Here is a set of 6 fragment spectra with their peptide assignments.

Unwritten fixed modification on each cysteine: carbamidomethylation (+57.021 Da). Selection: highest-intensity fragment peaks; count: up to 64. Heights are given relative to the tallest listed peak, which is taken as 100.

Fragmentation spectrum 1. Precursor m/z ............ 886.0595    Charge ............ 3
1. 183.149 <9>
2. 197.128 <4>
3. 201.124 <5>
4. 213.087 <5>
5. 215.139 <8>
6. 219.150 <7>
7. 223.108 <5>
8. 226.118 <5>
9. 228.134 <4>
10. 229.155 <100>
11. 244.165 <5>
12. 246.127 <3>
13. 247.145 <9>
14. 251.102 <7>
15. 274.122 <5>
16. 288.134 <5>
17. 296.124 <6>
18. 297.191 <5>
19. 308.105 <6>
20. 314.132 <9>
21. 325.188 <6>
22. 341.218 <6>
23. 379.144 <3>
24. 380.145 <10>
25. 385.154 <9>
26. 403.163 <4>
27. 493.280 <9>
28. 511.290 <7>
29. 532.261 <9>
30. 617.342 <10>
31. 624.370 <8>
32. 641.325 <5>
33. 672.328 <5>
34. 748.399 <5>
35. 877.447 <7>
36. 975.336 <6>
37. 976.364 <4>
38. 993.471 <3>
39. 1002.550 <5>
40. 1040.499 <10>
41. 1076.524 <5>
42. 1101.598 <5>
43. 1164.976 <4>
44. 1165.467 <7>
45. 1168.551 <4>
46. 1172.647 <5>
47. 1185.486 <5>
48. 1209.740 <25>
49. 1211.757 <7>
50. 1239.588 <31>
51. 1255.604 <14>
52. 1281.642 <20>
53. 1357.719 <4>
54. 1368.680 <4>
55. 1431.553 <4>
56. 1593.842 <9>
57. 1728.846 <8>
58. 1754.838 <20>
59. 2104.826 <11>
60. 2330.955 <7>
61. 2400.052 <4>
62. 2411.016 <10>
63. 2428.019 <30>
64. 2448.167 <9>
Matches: {"FCAPSDHCPIMDKDWENPAGVPI": "probable, 90%"}
Ions assigned: y2 = 229.155, b2 = 308.105, b3 = 379.144, b8 = 975.336, b10 = 1185.486, b12 = 1431.553, b20 2+ = 1164.976, b21 = 2428.019, b21-NH3 = 2411.016, internal-PAG = 226.118, internal-AGV = 228.134, internal-PAGV = 325.188

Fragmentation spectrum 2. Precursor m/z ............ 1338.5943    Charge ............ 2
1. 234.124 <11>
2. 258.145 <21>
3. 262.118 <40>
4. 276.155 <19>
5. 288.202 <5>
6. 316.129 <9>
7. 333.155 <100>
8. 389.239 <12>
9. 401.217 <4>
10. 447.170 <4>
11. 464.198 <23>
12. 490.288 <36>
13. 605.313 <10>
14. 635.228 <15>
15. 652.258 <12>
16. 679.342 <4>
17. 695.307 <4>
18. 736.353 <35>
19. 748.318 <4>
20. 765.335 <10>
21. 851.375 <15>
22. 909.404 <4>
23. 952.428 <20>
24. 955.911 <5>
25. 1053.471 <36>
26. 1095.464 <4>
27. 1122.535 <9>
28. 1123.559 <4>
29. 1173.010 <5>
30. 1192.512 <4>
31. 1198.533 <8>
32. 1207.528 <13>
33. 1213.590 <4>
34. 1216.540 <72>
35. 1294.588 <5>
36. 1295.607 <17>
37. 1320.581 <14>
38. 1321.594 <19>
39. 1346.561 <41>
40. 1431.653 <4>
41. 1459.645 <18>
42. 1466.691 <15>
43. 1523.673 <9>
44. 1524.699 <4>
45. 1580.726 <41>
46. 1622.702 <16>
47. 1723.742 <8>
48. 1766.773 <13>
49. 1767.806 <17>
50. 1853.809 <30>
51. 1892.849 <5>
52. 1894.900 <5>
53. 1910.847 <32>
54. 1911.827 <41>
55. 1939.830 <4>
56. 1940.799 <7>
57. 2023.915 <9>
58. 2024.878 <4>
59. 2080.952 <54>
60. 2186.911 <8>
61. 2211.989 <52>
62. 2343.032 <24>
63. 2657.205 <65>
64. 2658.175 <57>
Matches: {"NFAMMGLGSGEGGHIYTTDMDTIEK picked at isotope +1": "confident, 99%"}
Ions assigned: y2 = 276.155, y3 = 389.239, y4 = 490.288, y5 = 605.313, y6 = 736.353, y7 = 851.375, y8 = 952.428, y9 = 1053.471, y10 = 1216.540, y12 = 1466.691, y14 = 1580.726, y16 = 1766.773, y17 = 1853.809, y18 = 1910.847, y18 2+ = 955.911, y19 = 2023.915, y20 = 2080.952, y21 = 2211.989, y22 = 2343.032, y23 2+ = 1207.528, b2 = 262.118, b3 = 333.155, b4 = 464.198, b6 = 652.258, b7 = 765.335, b9 = 909.404, b11 = 1095.464, b14 = 1346.561, b15 = 1459.645, b16 = 1622.702, b17 = 1723.742, b19 = 1939.830, y2-H2O = 258.145, y10-H2O = 1198.533, y18-H2O = 1892.849, b3-NH3 = 316.129, b4-NH3 = 447.170, b6-NH3 = 635.228, b7-NH3 = 748.318, a2 = 234.124, a15 = 1431.653, a19 = 1911.827

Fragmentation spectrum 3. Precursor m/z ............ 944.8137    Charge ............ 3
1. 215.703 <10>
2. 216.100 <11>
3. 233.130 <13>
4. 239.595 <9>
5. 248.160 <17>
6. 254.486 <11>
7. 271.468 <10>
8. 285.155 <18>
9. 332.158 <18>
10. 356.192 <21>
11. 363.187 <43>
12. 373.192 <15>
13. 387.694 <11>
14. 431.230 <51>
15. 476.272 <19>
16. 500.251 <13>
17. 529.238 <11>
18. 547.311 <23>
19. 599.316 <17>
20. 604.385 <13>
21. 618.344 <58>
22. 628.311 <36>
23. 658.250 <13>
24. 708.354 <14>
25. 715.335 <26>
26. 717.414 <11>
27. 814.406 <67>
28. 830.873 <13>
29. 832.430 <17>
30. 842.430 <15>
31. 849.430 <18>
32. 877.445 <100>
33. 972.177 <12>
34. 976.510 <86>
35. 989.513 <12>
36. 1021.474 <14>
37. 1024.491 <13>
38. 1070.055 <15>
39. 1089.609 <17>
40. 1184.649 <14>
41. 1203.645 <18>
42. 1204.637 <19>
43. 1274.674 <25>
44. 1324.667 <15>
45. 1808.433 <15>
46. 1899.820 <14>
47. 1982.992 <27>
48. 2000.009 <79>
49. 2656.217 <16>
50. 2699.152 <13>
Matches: {"NTPYAVSVPENQGSIANLVCVAAIDTK picked at isotope +1": "confident, 99%"}
Ions assigned: y2 = 248.160, y3 = 363.187, y4 = 476.272, y5 = 547.311, y6 = 618.344, y7 = 717.414, y8 = 877.445, y9 = 976.510, y10 = 1089.609, y11 = 1203.645, y12 = 1274.674, y19 = 2000.009, b2 = 216.100, b8 = 832.430, y19-NH3 = 1982.992, b5-H2O = 529.238, b6-H2O = 628.311, b7-H2O = 715.335, b8-H2O = 814.406, a3 = 285.155, internal-PYA = 332.158, internal-LVC = 373.192, internal-PYAV = 431.230

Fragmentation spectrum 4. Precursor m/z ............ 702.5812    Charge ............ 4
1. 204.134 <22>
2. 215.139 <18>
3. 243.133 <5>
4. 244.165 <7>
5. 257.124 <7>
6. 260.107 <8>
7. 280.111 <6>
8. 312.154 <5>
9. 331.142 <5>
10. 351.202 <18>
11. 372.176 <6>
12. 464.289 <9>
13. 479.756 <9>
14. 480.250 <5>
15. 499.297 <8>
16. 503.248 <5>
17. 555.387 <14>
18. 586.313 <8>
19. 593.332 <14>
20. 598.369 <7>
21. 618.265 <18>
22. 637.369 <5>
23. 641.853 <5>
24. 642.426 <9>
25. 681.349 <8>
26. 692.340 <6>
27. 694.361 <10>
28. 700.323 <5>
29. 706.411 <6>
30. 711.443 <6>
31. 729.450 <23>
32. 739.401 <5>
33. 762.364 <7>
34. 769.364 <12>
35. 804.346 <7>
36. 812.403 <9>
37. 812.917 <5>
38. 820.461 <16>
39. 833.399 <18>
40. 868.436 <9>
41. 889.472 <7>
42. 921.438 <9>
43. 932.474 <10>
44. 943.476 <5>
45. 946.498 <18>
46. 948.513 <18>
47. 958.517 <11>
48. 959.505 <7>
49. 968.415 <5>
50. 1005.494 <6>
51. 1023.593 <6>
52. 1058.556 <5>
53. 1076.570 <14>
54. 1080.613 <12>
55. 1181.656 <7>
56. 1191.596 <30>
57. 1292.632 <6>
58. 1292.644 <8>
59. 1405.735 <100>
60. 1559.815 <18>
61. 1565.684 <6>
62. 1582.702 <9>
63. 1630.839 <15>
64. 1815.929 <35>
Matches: {"MQAQNAIATMHNSTTMEGCSSPLVVK picked at isotope +1": "probable, 90%"}
Ions assigned: y5 = 555.387, y6 = 642.426, y7 = 729.450, y8 = 889.472, y9 = 946.498, b2 = 260.107, b3 = 331.142, y7-H2O = 711.443, b15-H2O = 1582.702

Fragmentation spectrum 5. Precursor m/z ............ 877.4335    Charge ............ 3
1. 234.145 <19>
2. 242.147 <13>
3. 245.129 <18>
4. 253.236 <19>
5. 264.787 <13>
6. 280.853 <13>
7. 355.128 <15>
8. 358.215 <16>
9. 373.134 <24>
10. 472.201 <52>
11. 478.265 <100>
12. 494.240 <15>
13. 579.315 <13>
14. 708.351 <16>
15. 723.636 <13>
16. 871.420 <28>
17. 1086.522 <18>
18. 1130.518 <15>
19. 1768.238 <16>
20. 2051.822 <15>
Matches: {"N(+0.98)AADVPFLWAISTLQMYETPFSK": "probable, 85%"}
Ions assigned: y2 = 234.145, y4 = 478.265, y5 = 579.315, y6 = 708.351, y7 = 871.420, y9 = 1130.518, b4 = 373.134, b5 = 472.201, b10 = 1086.522, b4-H2O = 355.128, internal-PF = 245.129, internal-PFL = 358.215

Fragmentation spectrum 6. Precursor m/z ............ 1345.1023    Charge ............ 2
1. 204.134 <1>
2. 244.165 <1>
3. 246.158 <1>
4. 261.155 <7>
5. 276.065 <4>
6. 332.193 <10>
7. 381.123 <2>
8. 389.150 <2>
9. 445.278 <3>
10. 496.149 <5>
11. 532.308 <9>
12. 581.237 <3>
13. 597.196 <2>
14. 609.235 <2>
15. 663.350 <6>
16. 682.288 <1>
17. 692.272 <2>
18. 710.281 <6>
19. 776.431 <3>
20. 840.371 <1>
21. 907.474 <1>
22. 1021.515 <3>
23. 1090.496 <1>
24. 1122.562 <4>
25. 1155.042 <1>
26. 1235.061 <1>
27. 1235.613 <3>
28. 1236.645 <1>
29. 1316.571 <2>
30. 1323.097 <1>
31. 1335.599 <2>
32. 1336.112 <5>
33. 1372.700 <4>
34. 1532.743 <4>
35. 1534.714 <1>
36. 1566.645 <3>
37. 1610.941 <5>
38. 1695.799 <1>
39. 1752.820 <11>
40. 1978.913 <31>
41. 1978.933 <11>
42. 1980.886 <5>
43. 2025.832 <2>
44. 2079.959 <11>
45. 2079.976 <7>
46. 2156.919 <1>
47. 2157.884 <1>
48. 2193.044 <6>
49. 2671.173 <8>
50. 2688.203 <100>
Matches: {"GYCDITPEGYCHLTNMLMSLAGGK picked at isotope +1": "confident, 99%"}
Ions assigned: y2 = 204.134, y3 = 261.155, y4 = 332.193, y5 = 445.278, y6 = 532.308, y7 = 663.350, y8 = 776.431, y9 = 907.474, y10 = 1021.515, y11 = 1122.562, y13 = 1372.700, y14 = 1532.743, y15 = 1695.799, y16 = 1752.820, y18 = 1978.913, y19 = 2079.959, y20 = 2193.044, b3 = 381.123, b4 = 496.149, b5 = 609.235, b6 = 710.281, b13 = 1566.645, b17 = 2025.832, b6-H2O = 692.272, a5 = 581.237, a6 = 682.288, precursor-H2O 2+ = 1335.599, precursor = 2688.203, internal-CD = 276.065, internal-CDI = 389.150, precursor-H2O 2+ iso1 = 1336.112

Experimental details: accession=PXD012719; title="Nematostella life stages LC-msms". Biological source: Nematostella vectensis. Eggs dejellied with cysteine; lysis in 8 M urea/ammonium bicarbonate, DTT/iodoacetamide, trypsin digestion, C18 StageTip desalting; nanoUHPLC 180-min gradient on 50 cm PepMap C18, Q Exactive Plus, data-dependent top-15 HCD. The digesting enzyme was trypsin. Multiply charged fragments may be listed at their singly charged m/z, since the data were charge-deconvoluted.